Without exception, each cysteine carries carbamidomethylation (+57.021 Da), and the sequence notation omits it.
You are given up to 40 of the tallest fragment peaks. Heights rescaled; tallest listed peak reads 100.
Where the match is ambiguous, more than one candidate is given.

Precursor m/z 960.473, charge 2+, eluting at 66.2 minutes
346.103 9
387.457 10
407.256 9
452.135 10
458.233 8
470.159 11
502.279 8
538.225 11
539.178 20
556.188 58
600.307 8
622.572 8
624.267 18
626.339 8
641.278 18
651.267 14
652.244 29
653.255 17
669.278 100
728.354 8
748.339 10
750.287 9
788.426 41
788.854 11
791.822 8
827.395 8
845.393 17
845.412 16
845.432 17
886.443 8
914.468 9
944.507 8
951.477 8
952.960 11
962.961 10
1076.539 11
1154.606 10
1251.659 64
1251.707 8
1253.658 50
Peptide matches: {"DDNPNLPPLVRPEVDVM": 0.90}
Mods: none
Elemental formula: C83H134N22O28S
Theoretical neutral mass: 1918.9459 Da
Intensity explained: 55%
Bond coverage: 6 of 16
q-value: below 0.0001
Measured neutral mass: 1918.931 Da
Order not fixed by the main ion series: P4-N5, P8-V10, R11-M17
Fragment ions: b(5)-NH3 (539.178) | b(5) (556.188) | y(11)^2 (626.339) | b(6)-H2O (651.267) | b(6)-NH3 (652.244) | b(6) (669.278) | y(14)^2 (788.426) | y(7)-H2O (827.395) | y(7) (845.412) | y(15)^2 (845.432) | prec-H2O^2 (951.477) | y(10) (1154.606) | y(11) (1251.659)

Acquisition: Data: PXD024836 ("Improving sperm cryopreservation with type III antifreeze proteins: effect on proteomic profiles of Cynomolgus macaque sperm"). The sample: organism: Macaca fascicularis; material: sperm. Peptides were produced with trypsin as the protease. The spectra were recorded on timsTOF Pro.